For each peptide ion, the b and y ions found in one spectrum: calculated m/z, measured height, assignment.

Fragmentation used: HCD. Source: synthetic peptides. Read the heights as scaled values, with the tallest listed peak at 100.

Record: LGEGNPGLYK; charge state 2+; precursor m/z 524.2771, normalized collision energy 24
147.113 ... 32 [y1]
171.113 ... 66 [b2]
300.155 ... 30 [b3]
310.176 ... 24 [y2]
357.177 ... 8 [b4]
439.224 ... 20 [y8++]
467.735 ... 17 [y9++]
471.220 ... 19 [b5]
577.334 ... 63 [y5]
625.294 ... 7 [b7]
691.377 ... 16 [y6]
738.378 ... 16 [b8]
748.399 ... 63 [y7]
877.441 ... 41 [y8]
934.463 ... 100 [y9]

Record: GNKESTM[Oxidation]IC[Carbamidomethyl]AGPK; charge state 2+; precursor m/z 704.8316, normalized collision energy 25
244.166 ... 9 [y2]
300.167 ... 26 [b3]
301.187 ... 16 [y3]
372.224 ... 10 [y4]
429.209 ... 42 [b4]
516.241 ... 22 [b5]
532.255 ... 19 [y5]
617.289 ... 7 [b6]
619.299 ... 73 [y11++]
645.339 ... 17 [y6]
764.324 ... 9 [b7]
792.374 ... 16 [y7]
877.408 ... 14 [b8]
893.422 ... 25 [y8]
980.454 ... 100 [y9]
1108.476 ... 10 [b10]
1109.497 ... 94 [y10]

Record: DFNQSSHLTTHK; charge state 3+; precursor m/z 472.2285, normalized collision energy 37
147.113 ... 88 [y1]
263.103 ... 44 [b2]
284.172 ... 89 [y2]
368.709 ... 38 [y6++]
377.146 ... 13 [b3]
385.219 ... 57 [y3]
412.225 ... 32 [y7++]
455.741 ... 30 [y8++]
486.267 ... 100 [y4]
519.770 ... 7 [y9++]
576.791 ... 17 [y10++]
599.351 ... 88 [y5]
736.410 ... 45 [y6]
823.442 ... 39 [y7]
910.474 ... 61 [y8]
1038.533 ... 3 [y9]

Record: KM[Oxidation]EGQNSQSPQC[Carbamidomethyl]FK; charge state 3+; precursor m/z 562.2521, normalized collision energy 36
147.113 ... 23 [y1]
276.138 ... 11 [b2]
294.181 ... 13 [y2]
340.165 ... 35 [y5++]
396.171 ... 25 [b7++]
405.180 ... 4 [b3]
454.212 ... 50 [y3]
462.202 ... 5 [b4]
582.270 ... 18 [y4]
590.260 ... 29 [b5]
679.323 ... 100 [y5]
704.303 ... 25 [b6]
705.309 ... 4 [y12++]
766.355 ... 72 [y6]
791.335 ... 5 [b7]
894.414 ... 5 [y7]
981.446 ... 4 [y8]

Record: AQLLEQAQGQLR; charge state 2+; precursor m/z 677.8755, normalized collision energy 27
175.119 ... 9 [y1]
200.103 ... 100 [b2]
288.203 ... 9 [y2]
313.187 ... 79 [b3]
336.693 ... 1 [y6++]
400.722 ... 1 [y7++]
416.262 ... 4 [y3]
426.271 ... 14 [b4]
465.244 ... 3 [y8++]
473.283 ... 31 [y4]
521.786 ... 3 [y9++]
555.314 ... 9 [b5]
578.328 ... 12 [y10++]
601.342 ... 25 [y5]
642.357 ... 2 [y11++]
672.379 ... 32 [y6]
683.372 ... 4 [b6]
754.409 ... 5 [b7]
800.437 ... 34 [y7]
882.468 ... 2 [b8]
929.480 ... 53 [y8]
939.489 ... 1 [b9]
1042.564 ... 34 [y9]
1067.548 ... 1 [b10]
1155.648 ... 25 [y10]
1180.632 ... 1 [b11]